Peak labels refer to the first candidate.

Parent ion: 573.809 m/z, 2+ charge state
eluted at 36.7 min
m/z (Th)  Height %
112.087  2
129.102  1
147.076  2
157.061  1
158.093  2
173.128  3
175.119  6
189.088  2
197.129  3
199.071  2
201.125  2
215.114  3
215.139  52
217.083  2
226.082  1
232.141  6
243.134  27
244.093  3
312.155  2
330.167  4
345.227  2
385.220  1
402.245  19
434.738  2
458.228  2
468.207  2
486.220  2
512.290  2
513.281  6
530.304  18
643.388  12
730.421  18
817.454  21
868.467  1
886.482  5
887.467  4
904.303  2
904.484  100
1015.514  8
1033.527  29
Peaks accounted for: 175.119 y1; 232.141 y2; 345.227 y3; 402.245 y4; 530.304 y5; 643.388 y6; 730.421 y7; 817.454 y8; 904.484 y9; 1033.527 y10; 243.134 b2; 330.167 b3; 158.093 y1-NH3; 215.114 y2-NH3; 385.220 y4-NH3; 513.281 y5-NH3; 886.482 y9-H2O; 887.467 y9-NH3; 1015.514 y10-H2O; 312.155 b3-H2O; 486.220 b5-H2O; 215.139 a2; 173.128 internal SL-CO; 189.088 internal ES-CO; 199.071 internal ES-H2O; 201.125 internal SL; 217.083 internal ES; 112.087 immonium R-NH3
Peptide: IESSSLQGLGR
Conf.: near certain
Modifications: none
Formula: C47H83N15O18
Share of listed intensity explained: 94%
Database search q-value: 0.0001
Order not fixed by the main ion series: none

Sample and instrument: The sample derives from Homo sapiens. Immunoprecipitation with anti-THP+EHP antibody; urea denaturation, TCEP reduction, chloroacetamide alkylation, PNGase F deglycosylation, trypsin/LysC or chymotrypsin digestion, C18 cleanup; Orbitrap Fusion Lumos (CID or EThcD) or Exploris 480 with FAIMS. Recorded for this sample: material: urine; method: Orbitrap Exploris 480, FAIMS 3 compensation voltages, 180 min gradient. Proteins were digested with trypsin. Fragmentation mode: HCD.